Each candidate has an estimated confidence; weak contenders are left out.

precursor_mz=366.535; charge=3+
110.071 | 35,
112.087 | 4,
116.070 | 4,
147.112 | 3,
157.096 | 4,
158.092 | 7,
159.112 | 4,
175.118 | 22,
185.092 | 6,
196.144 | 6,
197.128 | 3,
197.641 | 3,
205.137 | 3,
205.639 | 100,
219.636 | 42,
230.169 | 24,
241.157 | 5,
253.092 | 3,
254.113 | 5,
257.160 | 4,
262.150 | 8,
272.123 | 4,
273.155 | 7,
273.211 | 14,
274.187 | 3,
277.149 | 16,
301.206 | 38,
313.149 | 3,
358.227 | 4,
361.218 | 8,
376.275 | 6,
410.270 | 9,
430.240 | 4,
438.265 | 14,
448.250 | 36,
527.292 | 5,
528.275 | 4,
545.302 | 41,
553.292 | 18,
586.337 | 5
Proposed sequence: (+229.16)-AHDPSSVR
Confidence: 99%
Mods: a TMT 6/10/11-plex tag on the N-terminus; Molecular formula: C43[13C]4H77N14[15N]O15; Calculated mass: 1096.5828 Da; Backbone bonds with an ion: 7 of 7; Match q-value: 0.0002; Protein: TRAF3-interacting protein 1 (CHLRE_11g467739v5, A8JBY2); Measured neutral mass: 1096.583 Da; Order taken from the database: none
Assigned peaks: b2++ 219.64, y5+ 545.30, b1+ 301.21, y4+ 448.25, immonium H 110.07, intact tag 230.17, y1+ 175.12, b3+ 553.29, b3++ 277.15, b2+ 438.27, a1+ 273.21, a2+ 410.27, y3+ 361.22, y5++ 273.16, y1-NH3+ 158.09, int PS 185.09, y5-H2O+ 527.29, int PSS-H2O 254.11, y2-NH3+ 257.16, int PSS 272.12, y5-NH3+ 528.28, int PS-CO 157.10, immonium R-NH3 112.09, y4-H2O+ 430.24, y2+ 274.19, int HD 253.09

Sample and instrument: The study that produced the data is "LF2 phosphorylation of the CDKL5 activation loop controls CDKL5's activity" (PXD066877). The sample was taken from Chlamydomonas reinhardtii. The sample: method: TMT 6-plex, Q Exactive Plus. Proteins were proteolysed with trypsin. Method used for fragmentation: HCD.